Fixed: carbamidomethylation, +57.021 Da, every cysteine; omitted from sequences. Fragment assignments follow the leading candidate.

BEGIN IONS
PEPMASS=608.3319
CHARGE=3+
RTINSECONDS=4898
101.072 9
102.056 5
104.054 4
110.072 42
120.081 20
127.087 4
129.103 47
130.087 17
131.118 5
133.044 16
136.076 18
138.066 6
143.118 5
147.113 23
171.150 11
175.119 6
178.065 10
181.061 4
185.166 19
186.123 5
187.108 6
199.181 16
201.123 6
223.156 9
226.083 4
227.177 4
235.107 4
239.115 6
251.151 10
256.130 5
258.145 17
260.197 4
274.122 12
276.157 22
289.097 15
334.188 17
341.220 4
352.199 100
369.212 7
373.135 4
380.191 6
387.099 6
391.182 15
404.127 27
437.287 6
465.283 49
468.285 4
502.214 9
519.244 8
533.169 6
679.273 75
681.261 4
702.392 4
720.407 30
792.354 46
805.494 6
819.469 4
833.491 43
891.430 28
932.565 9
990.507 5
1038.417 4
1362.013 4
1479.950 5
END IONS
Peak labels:
147.11 → y1 +K
276.16 → y2 +E
391.18 → y3 +D
519.24 → y4 +Q
679.27 → y5 +C
792.35 → y6 +I
891.43 → y7 +V
352.20 → b3 +LTH
465.28 → b4 +I
720.41 → b7 +PTG
833.49 → b8 +L
932.57 → b9 +V
129.10 → y1-18
130.09 → y1-17
258.15 → y2-18
502.21 → y4-17
334.19 → b3-18
702.39 → b7-18
437.29 → a4
805.49 → a8
223.16 → HI-28 internal
239.12 → TH internal
251.15 → HI internal
256.13 → PTG internal
274.12 → IC internal
289.10 → CQ internal
369.21 → IPTG internal
373.14 → QDE internal
404.13 → CQD internal
468.29 → PTGLV internal
533.17 → CQDE internal
101.07 → immonium Q
102.06 → immonium E
110.07 → immonium H
133.04 → immonium C(cam)
Top hit: LTHIPTGLVVICQDEK [uncertain]; alternatively ITHLPTGLVVICQDEK [uncertain]

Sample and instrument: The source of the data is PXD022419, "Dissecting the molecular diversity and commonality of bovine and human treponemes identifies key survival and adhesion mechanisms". Sample details: organism: Treponema sp. T19; material: cell pellet. The protease used was trypsin. What were the spectra measured on? Q Exactive.